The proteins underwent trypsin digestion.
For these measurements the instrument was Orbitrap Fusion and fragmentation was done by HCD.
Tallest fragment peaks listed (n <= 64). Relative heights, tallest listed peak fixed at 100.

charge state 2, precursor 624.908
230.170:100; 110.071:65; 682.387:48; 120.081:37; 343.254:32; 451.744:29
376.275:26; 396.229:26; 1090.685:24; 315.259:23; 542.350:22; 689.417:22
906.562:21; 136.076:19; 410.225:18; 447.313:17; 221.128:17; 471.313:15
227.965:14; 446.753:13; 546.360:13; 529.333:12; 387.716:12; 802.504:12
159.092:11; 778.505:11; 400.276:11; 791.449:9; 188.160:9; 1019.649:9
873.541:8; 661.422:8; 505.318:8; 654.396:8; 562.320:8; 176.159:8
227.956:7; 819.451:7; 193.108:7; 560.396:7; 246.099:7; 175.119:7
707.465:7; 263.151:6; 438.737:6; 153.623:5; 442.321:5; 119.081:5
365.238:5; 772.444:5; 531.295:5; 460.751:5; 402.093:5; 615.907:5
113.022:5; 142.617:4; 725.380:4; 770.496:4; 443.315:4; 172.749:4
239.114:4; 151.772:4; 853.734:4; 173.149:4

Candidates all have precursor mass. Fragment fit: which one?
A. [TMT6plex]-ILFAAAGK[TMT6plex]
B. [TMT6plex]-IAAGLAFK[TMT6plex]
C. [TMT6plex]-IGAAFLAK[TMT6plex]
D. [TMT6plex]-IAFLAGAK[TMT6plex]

C, that is, [TMT6plex]-IGAAFLAK[TMT6plex].

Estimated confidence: secure, 99%
Matched peaks: whole tag at 230.170; immonium F at 120.081; b1 at 343.254; y1 at 376.275; a1 at 315.259; b4 at 542.350; b5 at 689.417; y7 at 906.562; y2 at 447.313; b3 at 471.313; b6 at 802.504; y5 at 778.505; b2 at 400.276; b7 at 873.541; a5 at 661.422; y3 at 560.396; y4 at 707.465; p-H2O++ at 615.907; a3 at 443.315